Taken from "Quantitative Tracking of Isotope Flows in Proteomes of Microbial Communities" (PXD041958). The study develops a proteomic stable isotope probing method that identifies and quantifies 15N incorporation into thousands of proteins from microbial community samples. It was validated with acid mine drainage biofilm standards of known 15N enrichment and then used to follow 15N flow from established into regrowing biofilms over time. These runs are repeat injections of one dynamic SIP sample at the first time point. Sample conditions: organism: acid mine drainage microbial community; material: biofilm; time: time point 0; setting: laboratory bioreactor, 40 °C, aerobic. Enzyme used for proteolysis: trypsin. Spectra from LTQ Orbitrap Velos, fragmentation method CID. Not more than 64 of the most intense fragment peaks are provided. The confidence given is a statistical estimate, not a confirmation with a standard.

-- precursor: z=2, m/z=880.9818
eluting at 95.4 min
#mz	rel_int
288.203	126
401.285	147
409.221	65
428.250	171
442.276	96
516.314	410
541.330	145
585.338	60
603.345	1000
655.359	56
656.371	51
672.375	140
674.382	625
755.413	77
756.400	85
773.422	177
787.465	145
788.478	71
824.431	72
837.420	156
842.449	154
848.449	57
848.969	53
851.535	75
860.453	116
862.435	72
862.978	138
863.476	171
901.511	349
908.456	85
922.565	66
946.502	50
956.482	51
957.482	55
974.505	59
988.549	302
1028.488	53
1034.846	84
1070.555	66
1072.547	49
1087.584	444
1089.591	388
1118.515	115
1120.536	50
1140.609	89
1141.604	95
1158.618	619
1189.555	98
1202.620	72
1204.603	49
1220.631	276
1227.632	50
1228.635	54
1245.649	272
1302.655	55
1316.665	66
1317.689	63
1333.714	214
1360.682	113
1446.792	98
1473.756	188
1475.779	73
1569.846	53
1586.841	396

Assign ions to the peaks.
y5 603.35
y6 674.38
b11 1158.62
b10 1087.58
y4 516.31
b15 1586.84
y10 1089.59
y8 901.51
y9 988.55
y11 1220.63
b12 1245.65
y12 1333.71
b14 1473.76
b7 773.42
b4 428.25
b8-H2O 842.45
y3 401.29
b5 541.33
y7 787.47
b6 672.38
y2 288.20
b8 860.45
b13 1360.68
y13 1446.79
b11-H2O isotope 1141.60
b11-H2O 1140.61
b7-NH3 756.40
b7-H2O 755.41
y11-H2O 1202.62
b10-NH3 1070.56
y5-H2O 585.34
b9 974.51
b9-H2O isotope 957.48
b12-NH3 1228.64
b9-H2O 956.48
y6-H2O 656.37
b12-H2O 1227.63
a9 946.50

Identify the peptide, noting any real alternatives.
NTVIIMTSNIASDIIR (confidence 99%)

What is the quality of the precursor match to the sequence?
Calculated m/z 880.9824 implies an error of -0.7 ppm.

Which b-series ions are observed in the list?
b4, b5, b6, b7, b8, b9, b10, b11, b12, b13, b14 and b15.

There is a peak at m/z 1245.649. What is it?
The ion at m/z 1245.649 is b12, corresponding to the first 12 residues (NTVIIMTSNIAS), charge 1+.

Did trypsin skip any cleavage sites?
No.